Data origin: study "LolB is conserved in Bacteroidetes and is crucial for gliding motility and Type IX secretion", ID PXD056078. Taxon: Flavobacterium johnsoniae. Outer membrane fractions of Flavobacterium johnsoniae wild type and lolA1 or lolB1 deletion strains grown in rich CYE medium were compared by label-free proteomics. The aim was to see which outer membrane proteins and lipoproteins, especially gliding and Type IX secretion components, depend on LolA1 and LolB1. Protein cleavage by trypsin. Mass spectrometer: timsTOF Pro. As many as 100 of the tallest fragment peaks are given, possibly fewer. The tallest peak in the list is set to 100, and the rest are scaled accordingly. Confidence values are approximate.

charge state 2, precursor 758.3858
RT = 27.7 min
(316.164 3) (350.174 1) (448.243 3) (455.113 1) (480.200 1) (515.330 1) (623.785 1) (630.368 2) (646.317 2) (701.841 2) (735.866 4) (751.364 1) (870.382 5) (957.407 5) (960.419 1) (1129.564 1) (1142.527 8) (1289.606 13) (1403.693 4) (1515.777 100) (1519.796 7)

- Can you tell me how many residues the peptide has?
  13 residues in total.

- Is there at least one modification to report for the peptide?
  Yes, as follows: carbamidomethylation on K4.

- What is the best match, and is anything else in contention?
  LLFK[Carbamidomethyl]SGSYDVSDK
Estimated confidence: 0.90

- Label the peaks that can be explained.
  448.243 y4, 701.841 y12^2+, 870.382 y8, 957.407 y9, 1142.527 y10, 1289.606 y11

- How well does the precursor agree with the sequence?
  The expected m/z is 758.3881, making the error -3.1 ppm.

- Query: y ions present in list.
  y4, y8, y9, y10, y11 and y12.

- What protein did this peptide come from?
  Chemotaxis protein MotB (SAMN05444388_11065, A0A1M5SNU0), residues 149 to 161.